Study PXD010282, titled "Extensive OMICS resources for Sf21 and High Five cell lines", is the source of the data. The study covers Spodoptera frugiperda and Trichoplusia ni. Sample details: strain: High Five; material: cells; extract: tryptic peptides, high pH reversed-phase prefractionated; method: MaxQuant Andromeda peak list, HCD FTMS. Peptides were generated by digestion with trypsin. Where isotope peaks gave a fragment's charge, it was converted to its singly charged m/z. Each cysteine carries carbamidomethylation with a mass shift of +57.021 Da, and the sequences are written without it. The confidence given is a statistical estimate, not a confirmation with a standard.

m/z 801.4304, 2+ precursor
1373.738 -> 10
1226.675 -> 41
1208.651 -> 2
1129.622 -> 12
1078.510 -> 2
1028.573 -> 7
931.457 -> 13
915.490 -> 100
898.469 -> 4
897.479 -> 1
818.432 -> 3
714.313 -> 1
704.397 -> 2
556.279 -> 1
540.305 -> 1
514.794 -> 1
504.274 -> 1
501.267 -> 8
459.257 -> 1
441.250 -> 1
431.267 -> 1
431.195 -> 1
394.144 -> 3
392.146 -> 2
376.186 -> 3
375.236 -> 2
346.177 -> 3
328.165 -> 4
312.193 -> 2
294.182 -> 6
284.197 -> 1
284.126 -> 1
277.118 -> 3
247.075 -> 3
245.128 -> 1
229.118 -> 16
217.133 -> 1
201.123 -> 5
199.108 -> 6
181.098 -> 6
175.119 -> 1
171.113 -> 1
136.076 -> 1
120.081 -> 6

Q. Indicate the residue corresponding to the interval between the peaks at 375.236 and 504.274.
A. For a gap of 129.038, the match is glutamate (E), with residue mass 129.043.

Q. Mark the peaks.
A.
* 120.081 = immonium F
* 171.113 = int(PT-CO)
* 175.119 = y1
* 181.098 = int(PT-H2O)
* 199.108 = int(PT)
* 201.123 = a2
* 217.133 = int(FP-CO)
* 229.118 = b2
* 245.128 = int(FP)
* 277.118 = int(EF)
* 294.182 = int(PTI-H2O)
* 312.193 = int(PTI)
* 328.165 = int(FPT-H2O)
* 346.177 = int(FPT)
* 375.236 = y3
* 376.186 = b3
* 459.257 = int(FPTI)
* 504.274 = y4
* 514.794 = y9++
* 556.279 = b5-H2O
* 704.397 = y6
* 818.432 = y7
* 897.479 = y8-H2O
* 898.469 = b8
* 915.490 = y8
* 1028.573 = y9
* 1129.622 = y10
* 1226.675 = y11
* 1373.738 = y12

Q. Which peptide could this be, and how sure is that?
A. VEFPTIPNSLELSR
Chance of being right: 99%

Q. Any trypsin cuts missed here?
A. The peptide contains none.